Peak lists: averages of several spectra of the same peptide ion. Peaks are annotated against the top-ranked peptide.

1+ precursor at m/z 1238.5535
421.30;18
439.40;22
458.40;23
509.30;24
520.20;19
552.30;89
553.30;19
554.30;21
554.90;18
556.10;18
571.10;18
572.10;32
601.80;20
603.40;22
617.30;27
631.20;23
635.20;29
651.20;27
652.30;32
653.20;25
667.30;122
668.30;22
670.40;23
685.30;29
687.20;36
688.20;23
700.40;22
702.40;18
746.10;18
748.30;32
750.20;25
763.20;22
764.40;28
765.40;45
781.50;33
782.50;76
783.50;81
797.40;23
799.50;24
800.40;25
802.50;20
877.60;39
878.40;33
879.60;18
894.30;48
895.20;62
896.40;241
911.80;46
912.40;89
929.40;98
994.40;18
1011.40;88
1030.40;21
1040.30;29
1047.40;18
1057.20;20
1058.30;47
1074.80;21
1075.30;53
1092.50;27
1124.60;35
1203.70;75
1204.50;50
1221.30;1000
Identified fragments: 896.40 is y(7), 667.30 is y(5), 929.40 is b(8), 552.30 is y(4), 912.40 is b(8)-17, 1011.40 is y(8), 668.30 is y(5) iso1, 553.30 is y(4) iso1
Call: NLDNDDIEYK, probability 99%
PTMs: none; Elemental formula: C52H79N13O22; Matched intensity: 22%; Source protein: Proline--tRNA ligase (proS, P16659); Taxon: Escherichia coli; Residues whose order the peaks leave open: N1-L2, N4-D5, I7-E8, Y9-K10

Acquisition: The sample under study is from Escherichia coli. Ion dissociation was performed by CID. Fragment masses are of low resolution, good to about 0.5 m/z.